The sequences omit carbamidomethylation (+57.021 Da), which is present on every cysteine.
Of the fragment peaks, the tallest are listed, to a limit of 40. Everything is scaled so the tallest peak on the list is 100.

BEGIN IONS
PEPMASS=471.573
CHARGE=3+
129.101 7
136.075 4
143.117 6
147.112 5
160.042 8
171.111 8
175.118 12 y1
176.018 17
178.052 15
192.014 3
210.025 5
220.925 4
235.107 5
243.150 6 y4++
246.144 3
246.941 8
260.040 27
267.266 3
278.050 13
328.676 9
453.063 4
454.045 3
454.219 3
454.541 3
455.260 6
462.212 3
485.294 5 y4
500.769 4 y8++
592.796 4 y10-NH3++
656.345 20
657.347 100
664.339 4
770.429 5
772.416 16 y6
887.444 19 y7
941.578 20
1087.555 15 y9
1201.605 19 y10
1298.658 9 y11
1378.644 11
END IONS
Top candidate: NPNSIDTWPGRR
Conf.: 0.99
PTMs: none
Formula: C60H93N21O19
Bond coverage: 8 of 11
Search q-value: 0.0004
Organism: Mus musculus
Order not fixed by the main ion series: T7-W8, P9-R11

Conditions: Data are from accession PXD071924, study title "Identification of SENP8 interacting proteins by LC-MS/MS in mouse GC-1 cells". Source organism: Mus musculus. Sample details: strain: GC-1 spermatogonial cell line; material: cell lysate; extract: anti-Flag immunoprecipitation, in-gel digest. The protein sample was treated with trypsin for digestion. Instrument used: Orbitrap Fusion Lumos. Fragment peaks have been charge-reduced to 1+ wherever their charge could be determined.